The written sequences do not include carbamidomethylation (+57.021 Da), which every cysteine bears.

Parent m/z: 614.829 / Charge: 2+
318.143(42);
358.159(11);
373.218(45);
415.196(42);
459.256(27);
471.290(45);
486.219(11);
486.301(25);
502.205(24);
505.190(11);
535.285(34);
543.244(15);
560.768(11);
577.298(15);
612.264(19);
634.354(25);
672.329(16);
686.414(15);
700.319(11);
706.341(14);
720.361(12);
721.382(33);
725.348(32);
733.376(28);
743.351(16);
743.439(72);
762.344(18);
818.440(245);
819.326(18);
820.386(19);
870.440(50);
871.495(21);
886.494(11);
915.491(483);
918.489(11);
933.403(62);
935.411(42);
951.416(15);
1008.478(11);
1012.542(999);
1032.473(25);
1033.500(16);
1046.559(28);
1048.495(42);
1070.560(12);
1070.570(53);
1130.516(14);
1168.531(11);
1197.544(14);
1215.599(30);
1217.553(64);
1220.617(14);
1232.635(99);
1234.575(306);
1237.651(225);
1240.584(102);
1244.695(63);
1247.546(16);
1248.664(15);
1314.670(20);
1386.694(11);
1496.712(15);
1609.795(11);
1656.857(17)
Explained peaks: y3 at 373.218 | y4 at 486.301 | y6 at 686.414 | y7 at 743.439 | y8 at 871.495 | b3 at 358.159 | b4 at 486.219 | b5 at 543.244 | b7 at 743.351 | b6-H2O at 612.264 | b7-H2O at 725.348
ID: LDEQGSIIPTR
Confidence: 0.90
Molecular formula: C52H89N15O19
Calculated monoisotopic mass: 1227.6459 Da
Bond coverage: 5 of 10
Source protein: Anaphase-promoting complex subunit 4 (Anapc4, Q91W96)
Neutral mass: 1227.643 Da
Order not fixed by the main ion series: L1-E3, S6-I7, P9-R11

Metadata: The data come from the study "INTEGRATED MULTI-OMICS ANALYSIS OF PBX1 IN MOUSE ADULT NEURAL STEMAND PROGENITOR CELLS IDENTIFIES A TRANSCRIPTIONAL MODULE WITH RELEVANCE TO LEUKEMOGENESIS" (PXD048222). Sample organism: Mus musculus. Digestion protease: trypsin. The mass spectrometer was timsTOF Pro 2. Where isotope peaks gave a fragment's charge, it was converted to its singly charged m/z.